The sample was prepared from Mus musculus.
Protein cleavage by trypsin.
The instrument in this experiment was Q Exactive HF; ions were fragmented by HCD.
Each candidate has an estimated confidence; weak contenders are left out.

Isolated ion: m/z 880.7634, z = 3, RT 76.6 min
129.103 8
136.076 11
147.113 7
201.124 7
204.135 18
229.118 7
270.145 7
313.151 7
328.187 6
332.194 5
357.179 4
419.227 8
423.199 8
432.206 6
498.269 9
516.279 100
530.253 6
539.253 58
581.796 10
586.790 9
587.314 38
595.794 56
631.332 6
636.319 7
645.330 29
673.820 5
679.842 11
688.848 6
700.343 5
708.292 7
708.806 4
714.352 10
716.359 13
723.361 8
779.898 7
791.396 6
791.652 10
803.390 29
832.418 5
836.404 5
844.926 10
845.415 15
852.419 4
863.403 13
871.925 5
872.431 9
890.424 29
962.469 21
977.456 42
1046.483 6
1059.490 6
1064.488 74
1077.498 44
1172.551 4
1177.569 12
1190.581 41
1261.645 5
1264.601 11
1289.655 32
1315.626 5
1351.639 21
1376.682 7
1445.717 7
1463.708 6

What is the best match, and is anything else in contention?
ETARQNYVDLVSSLSSSSEAPSQGK, probability 0.99

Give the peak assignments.
129.103  y1-H2O+
136.076  immonium Y
147.113  y1+
201.124  internal SL
204.135  y2+
229.118  internal DL
313.151  internal PSQ
328.187  internal VDL
332.194  y3+
419.227  y4+
423.199  b7-H2O++
432.206  b7++
498.269  y5-H2O+
516.279  y5+
539.253  b9++
586.790  b10-H2O++
587.314  y6+
595.794  b10++
636.319  b11-H2O++
645.330  b11++
679.842  b12-H2O++
688.848  b12++
700.343  b6+
716.359  y7+
723.361  b13-H2O++
779.898  b14-H2O++
803.390  y8+
832.418  b15++
863.403  b7+
890.424  y9+
962.469  b8+
977.456  y10+
1046.483  y11-H2O+
1059.490  b9-H2O+
1064.488  y11+
1077.498  b9+
1177.569  y12+
1190.581  b10+
1264.601  y13+
1289.655  b11+
1351.639  y14+
1376.682  b12+
1445.717  b13-H2O+
1463.708  b13+